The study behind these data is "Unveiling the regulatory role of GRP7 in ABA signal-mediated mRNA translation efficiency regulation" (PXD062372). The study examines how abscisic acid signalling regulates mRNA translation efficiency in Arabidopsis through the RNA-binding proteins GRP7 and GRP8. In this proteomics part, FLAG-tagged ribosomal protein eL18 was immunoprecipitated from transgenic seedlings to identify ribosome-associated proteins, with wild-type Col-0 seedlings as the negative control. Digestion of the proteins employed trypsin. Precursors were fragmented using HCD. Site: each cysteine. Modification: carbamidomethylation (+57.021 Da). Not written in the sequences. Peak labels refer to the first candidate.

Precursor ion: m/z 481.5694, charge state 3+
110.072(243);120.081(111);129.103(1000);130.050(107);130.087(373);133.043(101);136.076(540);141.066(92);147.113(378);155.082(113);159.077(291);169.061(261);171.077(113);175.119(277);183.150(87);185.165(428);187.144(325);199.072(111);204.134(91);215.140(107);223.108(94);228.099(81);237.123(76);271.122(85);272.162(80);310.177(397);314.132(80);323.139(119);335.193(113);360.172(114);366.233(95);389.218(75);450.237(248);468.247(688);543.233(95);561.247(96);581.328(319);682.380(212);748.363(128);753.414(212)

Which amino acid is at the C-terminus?
Lysine, symbol K.

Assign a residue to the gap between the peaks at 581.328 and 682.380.
The difference is 101.052, which corresponds to threonine (T), residue mass 101.048.

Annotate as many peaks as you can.
129.103 (y1-H2O); 468.247 (y4); 136.076 (Y immonium); 310.177 (y2); 147.113 (y1); 130.087 (y1-NH3); 187.144 (internal TL-CO); 581.328 (y5); 159.077 (internal GT); 450.237 (y4-H2O); 682.380 (y6); 753.414 (y7); 360.172 (b3); 215.140 (internal TL); 133.043 (a1); 561.247 (b5); 543.233 (b5-H2O); 141.066 (internal GT-H2O); 271.122 (b2-H2O); 272.162 (internal TLG)

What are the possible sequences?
{"CKANSEATLGTYK": "secure"}